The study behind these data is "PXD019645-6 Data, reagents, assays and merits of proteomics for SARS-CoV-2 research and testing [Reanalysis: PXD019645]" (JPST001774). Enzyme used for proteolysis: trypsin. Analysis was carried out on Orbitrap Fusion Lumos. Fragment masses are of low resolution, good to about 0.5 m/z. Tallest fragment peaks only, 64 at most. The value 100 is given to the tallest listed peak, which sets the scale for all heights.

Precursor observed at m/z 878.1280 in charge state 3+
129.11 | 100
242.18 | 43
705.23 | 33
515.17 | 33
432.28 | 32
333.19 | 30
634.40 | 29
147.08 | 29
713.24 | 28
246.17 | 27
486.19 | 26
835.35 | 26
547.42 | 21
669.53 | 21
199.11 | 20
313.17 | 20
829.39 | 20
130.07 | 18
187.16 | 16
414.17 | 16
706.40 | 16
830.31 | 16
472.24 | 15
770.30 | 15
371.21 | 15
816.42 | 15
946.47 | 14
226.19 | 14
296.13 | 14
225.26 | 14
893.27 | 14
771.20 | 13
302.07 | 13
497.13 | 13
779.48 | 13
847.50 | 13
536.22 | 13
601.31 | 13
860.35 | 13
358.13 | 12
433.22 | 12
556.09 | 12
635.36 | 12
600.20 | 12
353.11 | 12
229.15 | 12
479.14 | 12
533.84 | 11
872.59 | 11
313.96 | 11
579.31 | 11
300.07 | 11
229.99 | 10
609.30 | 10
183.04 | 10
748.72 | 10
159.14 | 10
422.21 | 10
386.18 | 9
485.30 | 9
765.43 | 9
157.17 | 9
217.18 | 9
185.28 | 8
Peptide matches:
- ESNTTKGELQLKLDELQASDVSVK, 99%
Modified residues: none | Theoretical neutral mass: 2631.3603 Da | Share of listed intensity explained: 42% | Backbone bonds with an ion: 9 of 23 | Precursor neutral mass: 2631.362 Da | Stretches of unproven order: E1-D14, L16-Q17
Peak annotations: 147.08: y1; 246.17: y2; 333.19: y3; 432.28: y4; 547.42: y5; 634.40: y6; 705.23: y7; 946.47: y9; 779.48: b14^2; 129.11: y1-18; 229.15: y2-17; 816.42: y8-17; 199.11: b2-18; 515.17: b5-18; 414.17: b4-18 or y4-18; 433.22: y4 13C; 635.36: y6 13C; 706.40: y7 13C